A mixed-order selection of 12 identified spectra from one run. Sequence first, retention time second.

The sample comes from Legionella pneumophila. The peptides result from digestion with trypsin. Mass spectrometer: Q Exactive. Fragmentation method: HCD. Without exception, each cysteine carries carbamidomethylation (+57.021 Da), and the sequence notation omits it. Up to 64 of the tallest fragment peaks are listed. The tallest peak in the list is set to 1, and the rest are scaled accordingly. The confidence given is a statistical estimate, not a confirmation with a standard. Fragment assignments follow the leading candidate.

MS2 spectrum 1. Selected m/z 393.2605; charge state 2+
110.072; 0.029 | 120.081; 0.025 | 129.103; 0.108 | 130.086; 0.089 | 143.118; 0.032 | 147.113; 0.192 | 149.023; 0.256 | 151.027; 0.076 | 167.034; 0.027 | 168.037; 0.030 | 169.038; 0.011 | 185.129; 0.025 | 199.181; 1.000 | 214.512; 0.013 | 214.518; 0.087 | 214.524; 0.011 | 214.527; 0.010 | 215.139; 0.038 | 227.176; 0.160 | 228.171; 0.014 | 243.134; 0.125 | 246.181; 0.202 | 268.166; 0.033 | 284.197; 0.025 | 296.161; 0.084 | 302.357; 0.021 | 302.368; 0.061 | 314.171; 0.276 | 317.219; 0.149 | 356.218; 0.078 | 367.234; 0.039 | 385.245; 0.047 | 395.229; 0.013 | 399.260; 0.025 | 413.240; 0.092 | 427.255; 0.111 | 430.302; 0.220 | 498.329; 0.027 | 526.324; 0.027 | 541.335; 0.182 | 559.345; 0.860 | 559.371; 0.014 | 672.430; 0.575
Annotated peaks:
129.103,y1-18
130.086,y1-17
147.113,y1
185.129,int(LA)
199.181,a2
215.139,int(IE-28)
227.176,b2
228.171,y2-18
243.134,int(IE)
246.181,y2
284.197,int(LAV)
296.161,int(ELA-18)
314.171,int(ELA)
317.219,y3
356.218,b3
413.240,int(ELAV)
427.255,int(IELA)
430.302,y4
541.335,y5-18
559.345,y5
672.430,y6
Candidates, best first:
1. IIELAVK - very strong
Recorded at 26.5 min

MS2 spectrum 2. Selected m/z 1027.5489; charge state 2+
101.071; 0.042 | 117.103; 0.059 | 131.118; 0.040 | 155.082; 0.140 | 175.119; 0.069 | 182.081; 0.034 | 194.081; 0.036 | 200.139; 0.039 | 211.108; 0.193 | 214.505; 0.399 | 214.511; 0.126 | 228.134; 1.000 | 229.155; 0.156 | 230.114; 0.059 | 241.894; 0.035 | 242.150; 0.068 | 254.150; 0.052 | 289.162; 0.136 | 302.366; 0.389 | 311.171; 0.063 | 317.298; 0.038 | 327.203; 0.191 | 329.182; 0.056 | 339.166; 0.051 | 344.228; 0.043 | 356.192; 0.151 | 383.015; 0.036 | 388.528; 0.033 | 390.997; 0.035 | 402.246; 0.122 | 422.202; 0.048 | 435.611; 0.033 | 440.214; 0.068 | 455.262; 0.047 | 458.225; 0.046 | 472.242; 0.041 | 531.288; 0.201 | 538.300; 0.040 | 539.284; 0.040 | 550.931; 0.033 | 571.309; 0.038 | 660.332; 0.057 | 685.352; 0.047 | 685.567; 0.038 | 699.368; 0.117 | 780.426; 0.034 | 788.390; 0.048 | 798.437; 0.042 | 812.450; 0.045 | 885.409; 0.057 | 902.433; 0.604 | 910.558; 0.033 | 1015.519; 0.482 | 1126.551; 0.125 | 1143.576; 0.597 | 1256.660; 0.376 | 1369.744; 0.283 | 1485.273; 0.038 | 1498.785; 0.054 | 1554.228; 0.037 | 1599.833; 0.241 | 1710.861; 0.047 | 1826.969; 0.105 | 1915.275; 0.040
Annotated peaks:
101.071,imm(Q)
175.119,y1
200.139,a2
211.108,b2-17
228.134,b2
230.114,int(QT)
242.150,int(LQ)
289.162,y2
311.171,int(VQT-18)
327.203,b3
329.182,int(VQT)
356.192,int(QVQ)
402.246,y3
455.262,b4
458.225,int(VQTE)
472.242,int(QTEL)
531.288,y4
538.300,b5-18
539.284,b5-17
660.332,y5
685.352,b6
780.426,b7-18
788.390,y6
798.437,b7
885.409,y7-17
902.433,y7
1015.519,y8
1126.551,y9-17
1143.576,y9
1256.660,y10
1369.744,y11
1498.785,y12
1599.833,y13
1710.861,y14-17
1826.969,y15
Candidates, best first:
1. VQVQTELLQINQEELNR - very strong
Recorded at 37.7 min

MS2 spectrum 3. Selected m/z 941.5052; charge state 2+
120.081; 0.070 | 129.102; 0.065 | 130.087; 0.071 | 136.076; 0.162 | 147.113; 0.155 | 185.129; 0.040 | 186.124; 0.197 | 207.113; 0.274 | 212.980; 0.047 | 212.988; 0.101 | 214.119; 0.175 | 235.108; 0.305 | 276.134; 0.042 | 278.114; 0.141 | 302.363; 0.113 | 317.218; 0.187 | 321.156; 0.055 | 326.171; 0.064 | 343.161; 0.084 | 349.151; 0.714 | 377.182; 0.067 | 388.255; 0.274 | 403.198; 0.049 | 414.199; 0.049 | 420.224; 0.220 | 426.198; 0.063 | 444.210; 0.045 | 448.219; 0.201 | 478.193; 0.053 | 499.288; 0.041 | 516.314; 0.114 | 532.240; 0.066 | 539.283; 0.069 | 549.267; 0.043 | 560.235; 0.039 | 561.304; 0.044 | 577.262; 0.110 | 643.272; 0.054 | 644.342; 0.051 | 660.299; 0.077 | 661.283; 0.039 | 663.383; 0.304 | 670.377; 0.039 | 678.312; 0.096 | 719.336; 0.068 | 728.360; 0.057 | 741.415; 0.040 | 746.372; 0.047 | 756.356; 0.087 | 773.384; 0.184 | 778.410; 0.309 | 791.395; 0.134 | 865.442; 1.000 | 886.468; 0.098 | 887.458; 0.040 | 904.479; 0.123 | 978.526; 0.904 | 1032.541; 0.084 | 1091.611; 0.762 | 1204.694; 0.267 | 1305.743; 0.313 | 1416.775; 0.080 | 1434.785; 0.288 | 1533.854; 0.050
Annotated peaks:
120.081,imm(F)
129.102,y1-18
130.087,y1-17
136.076,imm(Y)
147.113,y1
186.124,int(NV-28)
207.113,a2
214.119,int(NV)
235.108,b2
276.134,int(FQ)
278.114,int(YN)
317.218,y3
321.156,a3
343.161,int(NVE)
349.151,b3
377.182,int(YNV)
388.255,y4
420.224,a4
444.210,int(NVET)
448.219,b4
478.193,int(SDFQ)
499.288,y5-17
516.314,y5
549.267,a5
560.235,b5-17
577.262,b5
660.299,b6-18
661.283,b6-17
663.383,y6
678.312,b6
773.384,b7-18
778.410,y7
791.395,b7
865.442,y8
886.468,b8-18
887.458,b8-17
904.479,b8
978.526,y9
1091.611,y10
1204.694,y11
1305.743,y12
1416.775,y13-18
1434.785,y13
1533.854,y14
Candidates, best first:
1. AYNVETLLLSDFQAGLK - very strong
Recorded at 50.3 min

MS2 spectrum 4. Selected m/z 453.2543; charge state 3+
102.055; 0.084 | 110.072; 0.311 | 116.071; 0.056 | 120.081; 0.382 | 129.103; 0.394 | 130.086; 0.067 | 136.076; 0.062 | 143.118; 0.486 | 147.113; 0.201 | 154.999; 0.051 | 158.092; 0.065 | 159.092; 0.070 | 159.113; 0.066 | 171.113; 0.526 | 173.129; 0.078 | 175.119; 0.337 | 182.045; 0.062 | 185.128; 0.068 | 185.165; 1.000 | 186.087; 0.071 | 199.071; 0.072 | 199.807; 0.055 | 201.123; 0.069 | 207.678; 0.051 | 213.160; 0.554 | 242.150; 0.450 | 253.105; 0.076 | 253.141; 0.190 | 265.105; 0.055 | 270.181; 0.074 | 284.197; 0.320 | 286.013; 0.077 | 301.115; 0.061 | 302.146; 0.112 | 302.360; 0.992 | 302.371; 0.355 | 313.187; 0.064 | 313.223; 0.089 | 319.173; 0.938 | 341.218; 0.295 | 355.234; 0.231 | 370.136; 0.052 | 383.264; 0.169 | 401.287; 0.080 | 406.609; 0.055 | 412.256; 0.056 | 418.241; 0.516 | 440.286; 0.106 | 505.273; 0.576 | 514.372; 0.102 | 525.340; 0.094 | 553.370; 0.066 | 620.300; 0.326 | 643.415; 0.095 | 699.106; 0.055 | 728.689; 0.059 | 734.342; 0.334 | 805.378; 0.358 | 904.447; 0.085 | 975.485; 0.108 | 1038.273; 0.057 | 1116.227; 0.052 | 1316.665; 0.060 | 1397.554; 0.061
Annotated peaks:
143.118,int(AV-28)
158.092,y1-17
171.113,int(AV)
175.119,y1
185.128,int(IA)
185.165,a2
186.087,int(AN)
213.160,b2
242.150,int(AVA)
253.141,y5^2
270.181,int(VAV)
284.197,b3
301.115,int(AND)
302.146,y3-17
319.173,y3
341.218,int(AVAV)
355.234,int(IAVA)
383.264,b4
418.241,y4
505.273,y5
553.370,b6
620.300,y6
734.342,y7
805.378,y8
904.447,y9
975.485,y10
Candidates, best first:
1. VIAVAVANDSVGSR - very strong
Recorded at 23.9 min

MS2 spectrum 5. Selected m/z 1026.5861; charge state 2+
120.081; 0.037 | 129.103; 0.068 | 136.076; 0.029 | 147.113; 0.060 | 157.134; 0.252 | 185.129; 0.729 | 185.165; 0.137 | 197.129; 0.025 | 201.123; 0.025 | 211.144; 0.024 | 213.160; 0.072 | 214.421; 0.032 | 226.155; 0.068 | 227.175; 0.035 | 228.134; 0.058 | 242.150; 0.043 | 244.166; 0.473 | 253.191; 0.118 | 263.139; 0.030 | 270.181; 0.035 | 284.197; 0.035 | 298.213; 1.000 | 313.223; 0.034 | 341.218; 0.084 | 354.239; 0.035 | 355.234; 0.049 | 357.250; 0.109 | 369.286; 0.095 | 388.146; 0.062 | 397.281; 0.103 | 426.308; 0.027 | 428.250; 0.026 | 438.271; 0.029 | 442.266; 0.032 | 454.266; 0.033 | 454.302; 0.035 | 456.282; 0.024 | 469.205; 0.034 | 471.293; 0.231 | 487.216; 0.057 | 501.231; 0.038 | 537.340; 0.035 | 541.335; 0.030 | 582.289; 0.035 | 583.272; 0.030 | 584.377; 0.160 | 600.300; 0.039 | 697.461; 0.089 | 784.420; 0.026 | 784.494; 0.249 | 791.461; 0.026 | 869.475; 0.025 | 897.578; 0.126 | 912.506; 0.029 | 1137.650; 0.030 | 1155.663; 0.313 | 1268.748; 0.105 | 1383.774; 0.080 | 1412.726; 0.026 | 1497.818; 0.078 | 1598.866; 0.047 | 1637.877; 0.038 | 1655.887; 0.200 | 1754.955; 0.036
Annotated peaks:
129.103,y1-18
147.113,y1
157.134,a2
185.129,b2
185.165,int(LV-28)
201.123,int(LS)
211.144,int(LP)
213.160,int(LV)
226.155,y2-18
227.175,int(IL)
228.134,int(IN)
244.166,y2
270.181,int(LVG)
298.213,b3
341.218,int(LIN)
357.250,y3
369.286,a4
388.146,int(GTND)
397.281,b4
426.308,a5
428.250,int(SLIN)
438.271,int(INLP)
454.266,y4-17
454.302,b5
471.293,y4
537.340,b6-18
584.377,y5
697.461,y6
784.420,b8
784.494,y7
869.475,y16-17^2
897.578,y8
1137.650,y10-18
1155.663,y10
1268.748,y11
1383.774,y12
1497.818,y13
1598.866,y14
1637.877,y15-18
1655.887,y15
1754.955,y16
Candidates, best first:
1. AILVGTNDIEELSLINLPK - very strong
Recorded at 50.0 min

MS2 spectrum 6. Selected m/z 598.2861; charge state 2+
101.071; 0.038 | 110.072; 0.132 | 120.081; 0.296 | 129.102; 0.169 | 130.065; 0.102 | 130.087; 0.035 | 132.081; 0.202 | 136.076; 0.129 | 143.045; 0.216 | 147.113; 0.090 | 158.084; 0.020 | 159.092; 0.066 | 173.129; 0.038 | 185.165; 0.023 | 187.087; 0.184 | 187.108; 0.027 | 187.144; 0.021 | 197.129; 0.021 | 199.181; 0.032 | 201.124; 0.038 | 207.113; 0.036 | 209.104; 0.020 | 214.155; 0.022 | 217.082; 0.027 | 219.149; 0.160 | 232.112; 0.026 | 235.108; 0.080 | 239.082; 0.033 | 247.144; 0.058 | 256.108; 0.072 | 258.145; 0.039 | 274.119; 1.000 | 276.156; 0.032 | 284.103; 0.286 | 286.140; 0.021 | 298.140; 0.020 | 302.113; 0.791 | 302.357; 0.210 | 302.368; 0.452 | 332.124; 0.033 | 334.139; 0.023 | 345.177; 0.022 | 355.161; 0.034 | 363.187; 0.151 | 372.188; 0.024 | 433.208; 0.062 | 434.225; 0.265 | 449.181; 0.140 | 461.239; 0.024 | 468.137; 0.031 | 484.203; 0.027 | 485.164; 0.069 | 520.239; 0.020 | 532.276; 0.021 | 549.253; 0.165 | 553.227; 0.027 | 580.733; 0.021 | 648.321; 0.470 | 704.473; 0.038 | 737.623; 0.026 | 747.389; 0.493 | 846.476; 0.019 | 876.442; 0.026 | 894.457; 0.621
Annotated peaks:
120.081,imm(F)
129.102,y1-18
130.087,y1-17
147.113,y1
159.092,imm(W)
217.082,int(SE)
219.149,int(FV-28)
247.144,int(FV)
258.145,y2-18
274.119,a2
276.156,y2
284.103,b2-18
286.140,int(VDA)
302.113,b2
345.177,y3-18
363.187,y3
434.225,y4
449.181,b3
461.239,int(FVVD)
549.253,y5
648.321,y6
747.389,y7
876.442,y8-18
894.457,y8
Candidates, best first:
1. DWFVVDASEK - very strong
Recorded at 37.1 min

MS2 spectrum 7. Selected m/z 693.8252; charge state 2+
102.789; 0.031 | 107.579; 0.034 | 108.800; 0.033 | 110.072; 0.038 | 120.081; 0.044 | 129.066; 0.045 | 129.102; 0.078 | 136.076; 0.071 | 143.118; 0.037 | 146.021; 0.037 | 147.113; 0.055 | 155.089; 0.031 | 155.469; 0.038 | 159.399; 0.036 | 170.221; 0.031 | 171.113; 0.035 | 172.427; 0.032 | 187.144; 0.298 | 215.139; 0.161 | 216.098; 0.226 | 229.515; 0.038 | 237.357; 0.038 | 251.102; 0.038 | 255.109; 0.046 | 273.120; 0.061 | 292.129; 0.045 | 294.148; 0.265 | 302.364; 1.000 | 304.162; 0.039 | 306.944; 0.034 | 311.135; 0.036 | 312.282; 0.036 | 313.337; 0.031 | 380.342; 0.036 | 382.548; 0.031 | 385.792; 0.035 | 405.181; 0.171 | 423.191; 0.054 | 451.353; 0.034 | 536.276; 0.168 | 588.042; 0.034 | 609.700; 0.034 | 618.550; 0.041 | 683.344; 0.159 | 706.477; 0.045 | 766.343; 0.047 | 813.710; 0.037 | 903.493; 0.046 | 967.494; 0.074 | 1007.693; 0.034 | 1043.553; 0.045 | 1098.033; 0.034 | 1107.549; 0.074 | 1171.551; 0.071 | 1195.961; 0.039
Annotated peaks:
120.081,imm(F)
129.102,y1-18
147.113,y1
216.098,b2
255.109,b3-18
273.120,b3
294.148,y2
405.181,y3-18
423.191,y3
536.276,y4
683.344,y5
903.493,y8-64
967.494,y8
1107.549,y10-64
1171.551,y10
Candidates, best first:
1. TNGM[Oxidation]GNLFLEM[Oxidation]K - very strong
Recorded at 26.3 min

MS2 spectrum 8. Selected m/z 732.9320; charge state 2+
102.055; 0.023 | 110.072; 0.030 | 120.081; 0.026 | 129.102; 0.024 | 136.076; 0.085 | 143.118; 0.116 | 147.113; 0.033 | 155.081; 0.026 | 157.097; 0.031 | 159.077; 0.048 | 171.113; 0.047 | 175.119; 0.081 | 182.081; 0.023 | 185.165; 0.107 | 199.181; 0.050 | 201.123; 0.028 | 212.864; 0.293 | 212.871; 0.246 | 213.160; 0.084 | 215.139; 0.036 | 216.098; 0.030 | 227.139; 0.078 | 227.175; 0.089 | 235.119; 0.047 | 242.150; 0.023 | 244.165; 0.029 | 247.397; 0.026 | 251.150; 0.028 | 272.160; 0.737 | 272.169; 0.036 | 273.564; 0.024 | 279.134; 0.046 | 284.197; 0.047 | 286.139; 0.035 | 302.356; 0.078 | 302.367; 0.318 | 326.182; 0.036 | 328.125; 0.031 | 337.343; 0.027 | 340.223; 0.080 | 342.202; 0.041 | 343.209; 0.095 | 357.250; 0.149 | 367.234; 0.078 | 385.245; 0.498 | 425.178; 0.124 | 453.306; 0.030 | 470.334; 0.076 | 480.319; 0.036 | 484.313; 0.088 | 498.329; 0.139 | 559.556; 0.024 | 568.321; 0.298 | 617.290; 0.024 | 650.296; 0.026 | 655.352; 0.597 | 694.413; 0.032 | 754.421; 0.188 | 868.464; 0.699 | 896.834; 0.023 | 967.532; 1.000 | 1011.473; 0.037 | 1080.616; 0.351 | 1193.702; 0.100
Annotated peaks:
143.118,int(GI-28)
159.077,b2
171.113,int(GI)
175.119,y1
185.165,int(IV-28)
199.181,int(IL-28)
213.160,int(IV)
227.175,int(IL)
244.165,a3
272.160,b3
284.197,int(GIL)
326.182,y3-17
343.209,y3
357.250,a4
367.234,b4-18
385.245,b4
470.334,a5
480.319,b5-18
498.329,b5
568.321,y5
655.352,y6
694.413,b7-17
754.421,y7
868.464,y8
967.532,y9
1080.616,y10
1193.702,y11
Candidates, best first:
1. TGILIVNVSPQPAR - very strong
Recorded at 34.7 min

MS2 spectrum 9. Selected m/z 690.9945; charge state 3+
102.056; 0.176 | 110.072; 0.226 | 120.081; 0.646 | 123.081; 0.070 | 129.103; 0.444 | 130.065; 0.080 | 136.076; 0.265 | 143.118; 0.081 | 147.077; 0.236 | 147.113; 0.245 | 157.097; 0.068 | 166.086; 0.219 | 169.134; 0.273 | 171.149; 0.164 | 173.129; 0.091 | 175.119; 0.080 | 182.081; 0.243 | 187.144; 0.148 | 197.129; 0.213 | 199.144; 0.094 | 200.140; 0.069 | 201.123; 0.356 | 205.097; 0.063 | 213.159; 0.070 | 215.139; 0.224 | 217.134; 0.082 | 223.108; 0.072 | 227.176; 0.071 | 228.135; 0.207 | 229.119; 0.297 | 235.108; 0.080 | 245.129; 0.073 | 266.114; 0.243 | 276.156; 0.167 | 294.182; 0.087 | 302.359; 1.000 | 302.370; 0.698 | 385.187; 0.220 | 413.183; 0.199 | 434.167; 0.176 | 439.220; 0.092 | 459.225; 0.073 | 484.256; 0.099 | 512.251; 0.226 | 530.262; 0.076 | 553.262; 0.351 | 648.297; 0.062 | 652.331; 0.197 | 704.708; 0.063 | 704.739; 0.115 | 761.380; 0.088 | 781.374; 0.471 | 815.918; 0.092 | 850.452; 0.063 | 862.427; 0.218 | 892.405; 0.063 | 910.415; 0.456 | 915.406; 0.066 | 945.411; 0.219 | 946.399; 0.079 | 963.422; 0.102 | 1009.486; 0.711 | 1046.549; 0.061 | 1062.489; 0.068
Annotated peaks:
102.056,a1
120.081,imm(F)
129.103,y1-18
136.076,imm(Y)
147.113,y1
266.114,b3-18
276.156,y2
413.183,b4-18
434.167,int(DFNG)
439.220,y3
459.225,int(PFVD)
512.251,b5-18
530.262,b5
553.262,y4
652.331,y5
781.374,y6
892.405,y7-18
910.415,y7
945.411,b9-18
946.399,b9-17
963.422,b9
1009.486,y8
1062.489,b10
Candidates, best first:
1. EGPFVDFNGVVEEVNYEK - very strong
Recorded at 44.4 min

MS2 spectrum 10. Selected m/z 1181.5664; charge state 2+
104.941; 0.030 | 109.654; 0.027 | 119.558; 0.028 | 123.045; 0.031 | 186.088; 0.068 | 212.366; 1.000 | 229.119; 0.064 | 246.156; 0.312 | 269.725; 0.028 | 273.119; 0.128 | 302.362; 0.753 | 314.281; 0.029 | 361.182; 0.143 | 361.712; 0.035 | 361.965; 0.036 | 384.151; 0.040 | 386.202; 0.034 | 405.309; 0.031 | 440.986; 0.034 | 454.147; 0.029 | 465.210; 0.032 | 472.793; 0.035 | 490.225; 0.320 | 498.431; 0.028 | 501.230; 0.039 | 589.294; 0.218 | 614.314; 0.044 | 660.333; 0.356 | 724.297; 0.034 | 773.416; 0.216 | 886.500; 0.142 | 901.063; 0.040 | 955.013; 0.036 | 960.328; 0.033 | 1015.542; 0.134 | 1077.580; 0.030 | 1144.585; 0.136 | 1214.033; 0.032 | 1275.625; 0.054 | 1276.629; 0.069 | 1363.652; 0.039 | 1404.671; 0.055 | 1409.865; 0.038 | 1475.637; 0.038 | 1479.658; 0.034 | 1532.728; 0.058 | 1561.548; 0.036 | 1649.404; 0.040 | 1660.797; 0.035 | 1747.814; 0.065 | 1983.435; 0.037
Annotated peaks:
186.088,int(GQ)
229.119,b2
246.156,y2
273.119,int(SGQ)
361.182,y3
386.202,int(SGQL)
490.225,y4
501.230,b5
589.294,y5
614.314,b6
660.333,y6
773.416,y7
886.500,y8
1015.542,y9
1144.585,y10
1275.625,y11
1276.629,y11 iso1
1404.671,y12
1475.637,b13
1532.728,y13
1660.797,y14
1747.814,y15
Candidates, best first:
1. VESGQLSQQEMEELLAVEDAR as its M+1 isotope - strong
Recorded at 42.4 min

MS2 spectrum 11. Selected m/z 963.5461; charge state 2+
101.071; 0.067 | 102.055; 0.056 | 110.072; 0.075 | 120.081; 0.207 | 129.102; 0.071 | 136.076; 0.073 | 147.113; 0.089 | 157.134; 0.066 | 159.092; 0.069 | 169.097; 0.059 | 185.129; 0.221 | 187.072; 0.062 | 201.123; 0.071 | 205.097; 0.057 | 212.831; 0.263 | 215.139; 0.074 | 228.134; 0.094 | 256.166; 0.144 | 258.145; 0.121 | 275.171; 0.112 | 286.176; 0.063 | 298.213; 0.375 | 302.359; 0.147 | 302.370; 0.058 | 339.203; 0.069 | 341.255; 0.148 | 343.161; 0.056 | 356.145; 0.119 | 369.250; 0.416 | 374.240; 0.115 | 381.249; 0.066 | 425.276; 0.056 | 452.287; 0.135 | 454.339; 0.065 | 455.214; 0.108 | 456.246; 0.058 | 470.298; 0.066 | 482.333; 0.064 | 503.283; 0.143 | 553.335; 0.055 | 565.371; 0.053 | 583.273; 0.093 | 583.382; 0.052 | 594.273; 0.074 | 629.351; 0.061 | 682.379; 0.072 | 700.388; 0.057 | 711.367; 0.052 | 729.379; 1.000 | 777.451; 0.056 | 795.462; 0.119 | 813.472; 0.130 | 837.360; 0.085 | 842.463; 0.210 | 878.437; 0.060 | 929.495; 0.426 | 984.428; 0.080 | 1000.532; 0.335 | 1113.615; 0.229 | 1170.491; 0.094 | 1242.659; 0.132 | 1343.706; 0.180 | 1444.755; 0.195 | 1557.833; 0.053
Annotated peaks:
101.071,imm(Q)
102.055,imm(E)
129.102,y1-18
147.113,y1
157.134,a2
185.129,b2
201.123,int(SL)
215.139,int(LT)
228.134,int(VQ)
256.166,int(ALA)
258.145,y2-17
275.171,y2
286.176,int(ALT)
298.213,b3
341.255,a4
356.145,int(PEE)
369.250,b4
374.240,y3
454.339,a5
455.214,int(PEEV)
482.333,b5
503.283,y4
565.371,b6-18
583.273,int(PEEVQ)
583.382,b6
711.367,y6-18
729.379,y6
795.462,b8-18
813.472,b8
842.463,y7
929.495,y8
1000.532,y9
1113.615,y10
1242.659,y11
1343.706,y12
1444.755,y13
1557.833,y14
Candidates, best first:
1. LALALTTELASLPEEVQK - very strong
Recorded at 49.3 min

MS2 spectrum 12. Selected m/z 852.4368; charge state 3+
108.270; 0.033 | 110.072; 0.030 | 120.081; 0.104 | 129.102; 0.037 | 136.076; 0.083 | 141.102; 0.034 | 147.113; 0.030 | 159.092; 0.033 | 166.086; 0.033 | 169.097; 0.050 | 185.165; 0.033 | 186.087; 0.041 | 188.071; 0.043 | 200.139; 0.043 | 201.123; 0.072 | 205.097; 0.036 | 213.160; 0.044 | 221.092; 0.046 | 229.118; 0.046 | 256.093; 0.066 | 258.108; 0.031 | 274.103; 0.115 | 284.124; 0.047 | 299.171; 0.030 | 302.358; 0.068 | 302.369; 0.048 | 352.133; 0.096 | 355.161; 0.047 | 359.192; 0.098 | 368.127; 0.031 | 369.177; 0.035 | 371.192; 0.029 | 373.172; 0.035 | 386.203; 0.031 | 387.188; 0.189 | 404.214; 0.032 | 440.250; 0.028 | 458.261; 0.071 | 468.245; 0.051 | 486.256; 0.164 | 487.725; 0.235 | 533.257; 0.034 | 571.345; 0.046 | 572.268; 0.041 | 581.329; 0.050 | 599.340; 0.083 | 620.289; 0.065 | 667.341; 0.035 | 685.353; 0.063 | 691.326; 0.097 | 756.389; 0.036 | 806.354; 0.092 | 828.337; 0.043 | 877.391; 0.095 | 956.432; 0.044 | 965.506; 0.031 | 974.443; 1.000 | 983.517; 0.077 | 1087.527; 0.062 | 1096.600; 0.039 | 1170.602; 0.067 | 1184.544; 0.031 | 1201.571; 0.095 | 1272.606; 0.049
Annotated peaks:
129.102,y1-18
141.102,int(PA-28)
147.113,y1
169.097,int(PA)
185.165,int(IV-28)
186.087,int(AN)
201.123,int(SL)
213.160,int(IV)
229.118,int(DI)
256.093,b3-18
258.108,int(EQ)
274.103,b3
284.124,int(PAD)
299.171,int(LAN)
355.161,int(PADA)
359.192,a4
369.177,b4-18
371.192,int(LAAD)
386.203,y3-18
387.188,b4
404.214,y3
458.261,a5
468.245,b5-18
486.256,b5
487.725,y9^2
533.257,y4
571.345,a6
581.329,b6-18
599.340,b6
620.289,y5
691.326,y6
806.354,y7
877.391,y8
956.432,y9-18
974.443,y9
1087.527,y10
1170.602,b13
1184.544,y11-17
1201.571,y11
1272.606,y12
Candidates, best first:
1. GTDIVLGGSLAADLANLPADASEQEK - very strong
Recorded at 49.6 min